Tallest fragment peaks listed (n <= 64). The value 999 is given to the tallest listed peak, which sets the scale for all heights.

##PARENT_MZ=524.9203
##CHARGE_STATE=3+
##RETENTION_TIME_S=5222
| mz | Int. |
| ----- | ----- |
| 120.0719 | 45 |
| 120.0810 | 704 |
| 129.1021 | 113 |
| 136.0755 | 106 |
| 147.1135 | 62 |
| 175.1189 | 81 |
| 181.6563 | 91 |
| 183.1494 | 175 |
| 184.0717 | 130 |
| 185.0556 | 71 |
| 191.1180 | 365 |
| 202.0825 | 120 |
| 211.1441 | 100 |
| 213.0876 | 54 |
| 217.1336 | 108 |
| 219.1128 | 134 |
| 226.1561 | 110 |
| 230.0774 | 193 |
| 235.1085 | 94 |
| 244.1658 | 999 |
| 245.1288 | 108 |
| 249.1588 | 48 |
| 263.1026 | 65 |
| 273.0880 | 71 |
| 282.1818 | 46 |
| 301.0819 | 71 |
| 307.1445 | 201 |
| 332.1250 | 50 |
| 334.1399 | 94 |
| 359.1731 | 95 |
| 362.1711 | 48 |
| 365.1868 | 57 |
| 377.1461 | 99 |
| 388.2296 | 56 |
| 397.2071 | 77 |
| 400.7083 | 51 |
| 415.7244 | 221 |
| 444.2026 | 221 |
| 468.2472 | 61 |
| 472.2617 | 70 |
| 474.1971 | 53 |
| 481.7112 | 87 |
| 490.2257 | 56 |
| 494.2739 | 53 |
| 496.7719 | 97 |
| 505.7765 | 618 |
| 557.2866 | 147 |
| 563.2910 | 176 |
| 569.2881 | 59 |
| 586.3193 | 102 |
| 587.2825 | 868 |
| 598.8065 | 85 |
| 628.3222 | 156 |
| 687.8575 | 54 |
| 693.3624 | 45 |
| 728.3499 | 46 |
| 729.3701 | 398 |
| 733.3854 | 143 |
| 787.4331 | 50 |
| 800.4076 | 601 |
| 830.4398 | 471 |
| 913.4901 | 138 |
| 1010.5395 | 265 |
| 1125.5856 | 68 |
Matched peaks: {"imm F": 120.0810, "y9++": 505.7765, "y7": 800.4076, "y6": 729.3701, "int. FA-CO": 191.1180, "y9": 1010.5395, "y3": 444.2026, "y2": 307.1445, "b2": 230.0774, "y10++": 563.2910, "int. PL-CO": 183.1494, "y5": 628.3222, "y4": 557.2866, "y8": 913.4901, "int. FA": 219.1128, "a2": 202.0825, "y1-H2O": 129.1021, "int. PL": 211.1441, "b3": 377.1461, "y9-H2O++": 496.7719, "int. DF-CO": 235.1085, "int. DFA": 334.1399, "y11++": 598.8065, "int. ADPL": 397.2071, "y10": 1125.5856, "int. DF": 263.1026, "y1": 147.1135, "y6++": 365.1868, "int. DP": 213.0876, "y7++": 400.7083, "int. PLA": 282.1818}
Proposed peptide: NDFADPLATALHC(+57.02)K
Confidence: 99%
Competing matches: -
Modifications: carbamidomethylation on C13
Share of listed intensity explained: 55%
Cleavages seen: 12 of 13
Measured neutral mass: 1571.739 Da
Stretches of unproven order: N1-D2

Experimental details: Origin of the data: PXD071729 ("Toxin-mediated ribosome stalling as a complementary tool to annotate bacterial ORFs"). The sample comes from Mycobacterium tuberculosis H37Rv. Cleavage enzyme: trypsin. Mass spectrometer: Orbitrap Eclipse.